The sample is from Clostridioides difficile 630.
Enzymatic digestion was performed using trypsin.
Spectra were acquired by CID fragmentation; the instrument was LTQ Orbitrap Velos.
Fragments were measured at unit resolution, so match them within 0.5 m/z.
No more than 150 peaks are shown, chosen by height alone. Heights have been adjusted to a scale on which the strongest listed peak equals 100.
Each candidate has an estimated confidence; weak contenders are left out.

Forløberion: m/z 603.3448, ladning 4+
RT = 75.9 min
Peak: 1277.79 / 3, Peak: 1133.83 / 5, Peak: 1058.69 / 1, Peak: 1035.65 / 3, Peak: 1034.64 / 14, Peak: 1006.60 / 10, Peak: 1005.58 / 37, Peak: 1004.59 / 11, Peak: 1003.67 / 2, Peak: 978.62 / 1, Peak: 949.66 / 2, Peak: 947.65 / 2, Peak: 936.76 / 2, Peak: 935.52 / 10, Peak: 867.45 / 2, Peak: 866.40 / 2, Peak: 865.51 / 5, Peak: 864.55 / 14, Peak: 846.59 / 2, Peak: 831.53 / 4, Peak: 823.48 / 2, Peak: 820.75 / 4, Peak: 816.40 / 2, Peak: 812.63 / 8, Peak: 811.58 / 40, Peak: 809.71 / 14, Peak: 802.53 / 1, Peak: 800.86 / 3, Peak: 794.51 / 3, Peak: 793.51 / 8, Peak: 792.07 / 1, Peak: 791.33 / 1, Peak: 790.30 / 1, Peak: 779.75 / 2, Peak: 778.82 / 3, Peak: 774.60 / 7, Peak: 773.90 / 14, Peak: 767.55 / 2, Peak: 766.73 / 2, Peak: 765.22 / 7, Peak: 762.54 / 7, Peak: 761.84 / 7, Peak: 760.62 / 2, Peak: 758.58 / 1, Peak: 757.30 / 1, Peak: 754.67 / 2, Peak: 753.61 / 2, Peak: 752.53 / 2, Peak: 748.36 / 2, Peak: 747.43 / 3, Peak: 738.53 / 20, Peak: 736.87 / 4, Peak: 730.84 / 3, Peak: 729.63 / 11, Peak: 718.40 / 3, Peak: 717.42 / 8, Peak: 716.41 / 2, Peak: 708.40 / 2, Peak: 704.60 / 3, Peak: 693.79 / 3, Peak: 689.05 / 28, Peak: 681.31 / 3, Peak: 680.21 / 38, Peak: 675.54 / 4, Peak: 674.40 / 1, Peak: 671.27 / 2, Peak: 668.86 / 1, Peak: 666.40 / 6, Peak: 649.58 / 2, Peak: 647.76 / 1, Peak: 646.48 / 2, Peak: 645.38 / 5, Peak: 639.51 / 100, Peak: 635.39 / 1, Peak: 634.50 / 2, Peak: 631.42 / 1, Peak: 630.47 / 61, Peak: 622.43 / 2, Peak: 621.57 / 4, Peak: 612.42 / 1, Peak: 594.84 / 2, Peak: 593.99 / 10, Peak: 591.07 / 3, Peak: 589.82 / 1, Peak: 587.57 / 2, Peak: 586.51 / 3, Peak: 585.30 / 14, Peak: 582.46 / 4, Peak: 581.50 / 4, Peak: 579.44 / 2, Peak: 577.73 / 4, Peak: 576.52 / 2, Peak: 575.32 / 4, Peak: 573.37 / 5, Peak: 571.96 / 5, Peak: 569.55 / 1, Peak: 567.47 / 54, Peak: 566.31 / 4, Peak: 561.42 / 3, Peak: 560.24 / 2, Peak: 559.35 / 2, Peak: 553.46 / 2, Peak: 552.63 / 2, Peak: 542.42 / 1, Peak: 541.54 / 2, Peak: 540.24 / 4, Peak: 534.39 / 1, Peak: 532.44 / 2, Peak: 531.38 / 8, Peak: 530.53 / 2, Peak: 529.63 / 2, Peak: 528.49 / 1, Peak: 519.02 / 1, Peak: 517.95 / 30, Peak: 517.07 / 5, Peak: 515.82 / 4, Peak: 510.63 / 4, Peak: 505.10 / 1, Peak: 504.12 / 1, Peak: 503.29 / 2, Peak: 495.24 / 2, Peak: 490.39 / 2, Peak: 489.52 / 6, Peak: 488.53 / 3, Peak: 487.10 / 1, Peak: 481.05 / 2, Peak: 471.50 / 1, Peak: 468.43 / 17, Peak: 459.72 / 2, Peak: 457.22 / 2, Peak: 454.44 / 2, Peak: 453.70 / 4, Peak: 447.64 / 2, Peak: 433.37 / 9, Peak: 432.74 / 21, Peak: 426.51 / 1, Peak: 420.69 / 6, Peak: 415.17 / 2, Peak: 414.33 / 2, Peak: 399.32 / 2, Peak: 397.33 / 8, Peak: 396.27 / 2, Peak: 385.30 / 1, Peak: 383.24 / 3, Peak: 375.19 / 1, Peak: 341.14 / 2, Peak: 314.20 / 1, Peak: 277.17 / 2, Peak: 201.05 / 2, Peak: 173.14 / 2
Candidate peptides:
- IAEPIGVIAAVVPTTNPTSTAIFK [confident, 99%]
Chemical formula: C111H184N26O33; Calculated mass: 2409.3519 Da; Cleavages seen: 7 of 23; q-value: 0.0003; From protein: Aldehyde-alcohol dehydrogenase (adhE1, Q184F6); Neutral mass: 2409.350 Da; Order not shown by the fragments: I1-I8, P13-T15, N16-P17, T18-S19, T20-K24
Ion assignments: 579.44 is y5 | 767.55 is y7 | 1277.79 is y12 | 639.51 is y12²⁺ | 689.05 is y13²⁺ | 738.53 is y14²⁺ | 809.71 is y16²⁺ | 793.51 is b8 | 935.52 is b10 | 468.43 is b10²⁺ | 1034.64 is b11 | 517.95 is b11²⁺ | 1133.83 is b12 | 567.47 is b12²⁺ | 717.42 is b15²⁺ | 630.47 is y12-H2O²⁺ | 729.63 is y14-H2O²⁺ | 432.74 is y8²⁺ or b9²⁺ | 680.21 is b7 or y13-H2O²⁺ | 773.90 is y15²⁺ or b16²⁺ | 864.55 is y8 or b9 | 794.51 is b8 13C | 1035.65 is b11 13C